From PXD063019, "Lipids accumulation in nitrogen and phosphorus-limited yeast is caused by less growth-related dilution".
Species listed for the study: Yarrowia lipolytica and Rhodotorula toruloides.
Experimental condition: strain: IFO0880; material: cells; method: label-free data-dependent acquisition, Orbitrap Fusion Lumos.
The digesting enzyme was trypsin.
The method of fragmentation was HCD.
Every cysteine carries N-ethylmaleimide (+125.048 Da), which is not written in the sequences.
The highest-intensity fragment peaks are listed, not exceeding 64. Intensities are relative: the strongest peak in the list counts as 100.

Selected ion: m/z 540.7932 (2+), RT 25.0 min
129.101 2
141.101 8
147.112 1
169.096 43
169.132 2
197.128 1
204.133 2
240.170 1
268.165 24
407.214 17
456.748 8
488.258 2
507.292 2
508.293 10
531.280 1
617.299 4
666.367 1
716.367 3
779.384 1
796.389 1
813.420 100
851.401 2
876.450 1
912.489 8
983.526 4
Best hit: PAVPVEQQGR [0.99]
Calculated monoisotopic mass: 1079.5724 Da | Cleavages seen: 6 of 9 | Organism: Rhodotorula toruloides | Precursor neutral mass: 1079.572 Da | Order not fixed by the main ion series: Q7-R10
Annotation:
813.420 → y7
169.096 → b2
268.165 → b3
407.214 → y7^2
456.748 → y8^2
912.489 → y8
141.101 → a2
617.299 → y5
983.526 → y9
716.367 → y6
488.258 → y4
169.132 → int. VP-CO
796.389 → y7-NH3
240.170 → a3
197.128 → int. VP